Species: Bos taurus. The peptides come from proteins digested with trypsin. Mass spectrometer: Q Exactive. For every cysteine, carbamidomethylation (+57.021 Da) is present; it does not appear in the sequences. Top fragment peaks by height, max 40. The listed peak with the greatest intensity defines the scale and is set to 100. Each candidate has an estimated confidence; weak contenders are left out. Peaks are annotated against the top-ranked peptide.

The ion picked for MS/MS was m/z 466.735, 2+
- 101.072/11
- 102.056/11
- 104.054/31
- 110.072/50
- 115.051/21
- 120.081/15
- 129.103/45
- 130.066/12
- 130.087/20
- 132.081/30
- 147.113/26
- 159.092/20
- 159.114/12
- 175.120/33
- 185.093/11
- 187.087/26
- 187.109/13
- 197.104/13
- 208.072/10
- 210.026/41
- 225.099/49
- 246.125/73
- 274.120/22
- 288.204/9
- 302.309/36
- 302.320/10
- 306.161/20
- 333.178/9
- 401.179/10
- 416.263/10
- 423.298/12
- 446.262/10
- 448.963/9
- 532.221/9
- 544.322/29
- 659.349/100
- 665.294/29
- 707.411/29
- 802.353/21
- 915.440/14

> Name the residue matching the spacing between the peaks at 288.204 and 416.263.
gap=128.059; residue=glutamine (Q); residue mass=128.059

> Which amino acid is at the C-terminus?
Arginine, R.

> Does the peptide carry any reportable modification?
No modification to report.

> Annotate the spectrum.
175.120 (y1 +R), 288.204 (y2 +I), 416.263 (y3 +Q), 544.322 (y4 +Q), 659.349 (y5 +D), 274.120 (b2 +SW), 246.125 (a2), 101.072 (imm. Q), 159.092 (imm. W)

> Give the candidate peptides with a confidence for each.
#1 SWDQQIR: confident, 98%

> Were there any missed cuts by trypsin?
No, none.

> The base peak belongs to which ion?
m/z 659.349: y5, the last 5 residues (DQQIR), charge 1+.

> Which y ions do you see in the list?
y1, y2, y3, y4 and y5.

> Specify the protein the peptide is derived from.
Ferritin light chain (SLBP, A0AAA9RX32), residues 182 to 188.